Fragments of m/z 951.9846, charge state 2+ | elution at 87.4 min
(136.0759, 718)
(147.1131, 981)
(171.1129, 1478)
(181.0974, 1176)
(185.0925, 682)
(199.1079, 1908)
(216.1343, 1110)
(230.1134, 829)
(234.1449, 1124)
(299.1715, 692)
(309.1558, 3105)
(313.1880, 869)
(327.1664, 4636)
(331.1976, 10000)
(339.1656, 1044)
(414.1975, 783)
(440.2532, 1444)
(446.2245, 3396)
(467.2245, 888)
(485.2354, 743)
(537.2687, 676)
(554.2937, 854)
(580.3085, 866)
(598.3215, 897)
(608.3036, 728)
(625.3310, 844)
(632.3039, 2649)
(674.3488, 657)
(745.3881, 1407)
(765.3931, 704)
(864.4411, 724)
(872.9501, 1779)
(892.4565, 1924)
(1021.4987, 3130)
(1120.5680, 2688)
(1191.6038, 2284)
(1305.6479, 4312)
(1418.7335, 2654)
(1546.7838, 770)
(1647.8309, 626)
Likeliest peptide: ASPTQLNAVEFLWDPSK
Posterior probability: 0.99
PTMs: none; Formula: C87H131N21O27; Mass error: +1.2 ppm; Explained intensity: 95%; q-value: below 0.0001; Protein: Transcription factor CP2-like protein 1 (Tfcp2l1, Q3UNW5); Organism: Mus musculus; Measured neutral mass: 1901.955 Da; Stretches of unproven order: A1-S2
Fragment annotation: 147.1131 y1 | 171.1129 int. AV | 181.0974 int. PT-18 | 185.0925 int. SP | 199.1079 int. PT | 216.1343 y2-18 | 230.1134 int. TQ | 234.1449 y2 | 299.1715 int. LNA | 309.1558 int. PTQ-18 | 313.1880 y3-18 | 327.1664 int. PTQ | 331.1976 y3 | 339.1656 b4-18 | 414.1975 int. SPTQ | 440.2532 int. PTQL | 446.2245 y4 | 467.2245 b5-18 | 485.2354 b5 | 554.2937 int. PTQLN | 580.3085 b6-18 | 598.3215 b6 | 625.3310 int. PTQLNA | 632.3039 y5 | 745.3881 y6 | 765.3931 b8-18 | 872.9501 y15^2 | 892.4565 y7 | 1021.4987 y8 | 1120.5680 y9 | 1191.6038 y10 | 1305.6479 y11 | 1418.7335 y12 | 1546.7838 y13 | 1647.8309 y14

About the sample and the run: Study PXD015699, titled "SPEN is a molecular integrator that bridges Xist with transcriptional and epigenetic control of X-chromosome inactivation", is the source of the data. Taxonomy: Mus musculus. Sample conditions: material: nuclear extract; extract: GFP-trap immunoprecipitate. The digestion used trypsin. Acquisition: HCD on Q Exactive HF-X.